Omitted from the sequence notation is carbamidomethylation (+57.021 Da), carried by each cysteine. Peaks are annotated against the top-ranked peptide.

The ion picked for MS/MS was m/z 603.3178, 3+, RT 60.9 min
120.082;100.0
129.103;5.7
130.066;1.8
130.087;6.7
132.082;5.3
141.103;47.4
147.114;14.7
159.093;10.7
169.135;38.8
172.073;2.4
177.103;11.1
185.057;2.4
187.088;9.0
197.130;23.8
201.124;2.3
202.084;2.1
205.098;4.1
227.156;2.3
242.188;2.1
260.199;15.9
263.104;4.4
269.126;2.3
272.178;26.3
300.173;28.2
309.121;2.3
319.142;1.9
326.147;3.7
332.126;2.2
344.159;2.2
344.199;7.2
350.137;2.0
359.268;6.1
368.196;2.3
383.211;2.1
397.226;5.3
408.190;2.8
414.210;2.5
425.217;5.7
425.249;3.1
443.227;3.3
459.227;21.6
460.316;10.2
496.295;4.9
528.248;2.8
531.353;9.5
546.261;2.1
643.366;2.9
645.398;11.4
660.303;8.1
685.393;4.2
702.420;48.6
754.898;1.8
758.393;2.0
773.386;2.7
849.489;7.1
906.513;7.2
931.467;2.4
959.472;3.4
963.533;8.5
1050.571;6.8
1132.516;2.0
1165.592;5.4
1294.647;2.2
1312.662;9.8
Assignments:
mz,ion
120.08,imm(F)
129.10,y(1)-H2O
130.09,y(1)-NH3
147.11,y(1)
159.09,imm(W)
169.14,int(PV-CO)
172.07,int(GN)
177.10,int(GF-CO)
197.13,int(PV)
201.12,int(TV)
202.08,int(SGG)
205.10,int(GF)
242.19,y(2)-H2O
260.20,y(2)
263.10,int(FD)
272.18,a(2)
300.17,b(2)
319.14,int(FGN)
332.13,int(FDS-H2O)
344.16,int(GNAT)
344.20,int(PVF)
350.14,int(FDS)
359.27,y(3)
383.21,int(WPV)
397.23,b(3)
425.25,y(8)++
459.23,int(PVFD)
460.32,y(4)
496.30,b(4)
531.35,y(5)
546.26,int(PVFDS)
643.37,b(5)
645.40,y(6)
685.39,y(7)-NH3
702.42,y(7)
754.90,y(15)++
758.39,b(6)
849.49,y(8)
906.51,y(9)
959.47,b(9)
963.53,y(10)
1050.57,y(11)
1165.59,y(12)
1294.65,y(13)-H2O
1312.66,y(13)
Match: IWPVFDSGGFGNATVLK, almost certain
Molecular formula: C86H126N20O23
Theoretical neutral mass: 1806.9305 Da
Intensity explained: 82%
Bonds covered: 15 of 16
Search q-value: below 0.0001
Protein's organism: Trichoplusia ni
Observed mass: 1806.932 Da
Order not fixed by the main ion series: I1-W2

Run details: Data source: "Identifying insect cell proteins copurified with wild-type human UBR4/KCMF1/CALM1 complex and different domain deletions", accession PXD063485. Biological source: Trichoplusia ni. Sample details: strain: High Five cells; material: purified recombinant human UBR4/KCMF1/CALM1 complex with copurified insect proteins; extract: HisTrap affinity and size-exclusion purification. Peptides were generated by digestion with trypsin. Precursors were fragmented using HCD; instrument: Orbitrap Exploris 480.